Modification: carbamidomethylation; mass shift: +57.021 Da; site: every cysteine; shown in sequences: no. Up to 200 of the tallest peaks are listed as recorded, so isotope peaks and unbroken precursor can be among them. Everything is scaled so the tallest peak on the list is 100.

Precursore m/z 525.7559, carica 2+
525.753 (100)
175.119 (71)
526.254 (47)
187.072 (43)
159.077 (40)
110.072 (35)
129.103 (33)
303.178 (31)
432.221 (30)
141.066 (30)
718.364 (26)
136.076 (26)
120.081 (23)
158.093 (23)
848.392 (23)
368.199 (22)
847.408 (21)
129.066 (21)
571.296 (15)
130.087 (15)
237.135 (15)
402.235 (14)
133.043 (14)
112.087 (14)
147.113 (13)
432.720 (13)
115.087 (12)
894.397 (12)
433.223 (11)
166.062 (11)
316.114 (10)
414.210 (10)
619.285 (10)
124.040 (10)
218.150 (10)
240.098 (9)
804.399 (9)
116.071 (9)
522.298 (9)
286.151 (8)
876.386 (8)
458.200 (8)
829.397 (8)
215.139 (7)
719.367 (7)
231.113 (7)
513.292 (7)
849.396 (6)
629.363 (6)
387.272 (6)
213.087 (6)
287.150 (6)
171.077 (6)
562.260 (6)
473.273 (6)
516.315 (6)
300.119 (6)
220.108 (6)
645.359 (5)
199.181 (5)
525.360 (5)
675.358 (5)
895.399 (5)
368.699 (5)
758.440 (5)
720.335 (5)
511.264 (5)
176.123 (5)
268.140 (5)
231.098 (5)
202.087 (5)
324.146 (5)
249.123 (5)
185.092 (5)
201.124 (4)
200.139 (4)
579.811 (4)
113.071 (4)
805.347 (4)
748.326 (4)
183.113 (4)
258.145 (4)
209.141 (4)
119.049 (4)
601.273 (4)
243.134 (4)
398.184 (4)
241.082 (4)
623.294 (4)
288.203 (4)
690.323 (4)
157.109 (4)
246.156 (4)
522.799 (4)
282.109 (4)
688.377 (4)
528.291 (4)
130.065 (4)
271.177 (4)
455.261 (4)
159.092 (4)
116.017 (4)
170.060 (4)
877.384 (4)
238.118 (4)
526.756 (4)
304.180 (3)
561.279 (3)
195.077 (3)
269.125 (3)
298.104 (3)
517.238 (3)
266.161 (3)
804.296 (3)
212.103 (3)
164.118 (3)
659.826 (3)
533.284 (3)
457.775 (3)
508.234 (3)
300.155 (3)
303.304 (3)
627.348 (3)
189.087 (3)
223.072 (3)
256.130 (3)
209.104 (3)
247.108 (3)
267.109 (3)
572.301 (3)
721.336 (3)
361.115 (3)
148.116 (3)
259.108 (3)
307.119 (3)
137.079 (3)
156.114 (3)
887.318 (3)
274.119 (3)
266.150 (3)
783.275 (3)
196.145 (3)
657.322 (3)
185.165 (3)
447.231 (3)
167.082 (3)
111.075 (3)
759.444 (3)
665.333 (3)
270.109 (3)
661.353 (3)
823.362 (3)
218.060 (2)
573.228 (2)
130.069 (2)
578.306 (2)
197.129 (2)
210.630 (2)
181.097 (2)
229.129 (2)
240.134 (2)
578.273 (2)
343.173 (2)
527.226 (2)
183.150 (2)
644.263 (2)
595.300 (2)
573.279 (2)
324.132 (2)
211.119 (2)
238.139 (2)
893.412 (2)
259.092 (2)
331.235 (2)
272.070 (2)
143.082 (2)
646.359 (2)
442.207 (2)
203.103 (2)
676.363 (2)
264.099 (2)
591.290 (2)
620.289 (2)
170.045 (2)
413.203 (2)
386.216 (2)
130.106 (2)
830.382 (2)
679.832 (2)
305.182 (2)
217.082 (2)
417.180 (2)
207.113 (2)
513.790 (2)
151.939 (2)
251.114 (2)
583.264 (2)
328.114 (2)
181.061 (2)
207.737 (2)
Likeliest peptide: GEEFREGAR (near certain)
Elemental formula: C43H67N15O16
Precursor mass error: +7.8 ppm
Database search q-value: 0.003
Protein's organism: Bos taurus
Cleavage: one end was not made by the enzyme
Order not shown by the fragments: G1-E2, F4-R5
Explained peaks:
- y1, 175.119
- y2, 246.156
- y3, 303.178
- y4, 432.221
- y6^2+, 368.199
- b2, 187.072
- b3, 316.114
- b5, 619.285
- b6, 748.326
- b7, 805.347
- b8, 876.386
- y1-H2O, 157.109
- y1-NH3, 158.093
- y2-NH3, 229.129
- y3-NH3, 286.151
- y4-H2O, 414.210
- y5-NH3, 571.296
- y6-NH3, 718.364
- y7-NH3, 847.408
- b3-H2O, 298.104
- b5-H2O, 601.273
- a2, 159.077
- a5, 591.290
- a6, 720.335
- a8, 848.392
- precursor-NH3^2+, 517.238
- precursor^2+, 525.753
- int. GA, 129.066
- int. EE-CO, 231.098
- int. EE-H2O, 241.082
- int. EE, 259.092
- int. FR, 304.180
- int. REG, 343.173
- int. EFR, 433.223
- int. EEFR, 562.260
- immonium R-NH3, 112.087
- immonium F, 120.081
- int. GA isotope, 130.069
- y1 isotope, 176.123
- y6^2+ isotope, 368.699
- precursor^2+ isotope, 526.254
- precursor^2+ 2nd isotope, 526.756
- y5-NH3 isotope, 572.301
- b5 isotope, 620.289
- y6-NH3 isotope, 719.367
- a6 isotope, 721.336
- a8 isotope, 849.396
- b8 isotope, 877.384

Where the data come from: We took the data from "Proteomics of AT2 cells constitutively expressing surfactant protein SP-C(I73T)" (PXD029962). Species sampled: Mus musculus. The proteins underwent trypsin digestion. Note that the data were acquired on Q Exactive HF with HCD fragmentation.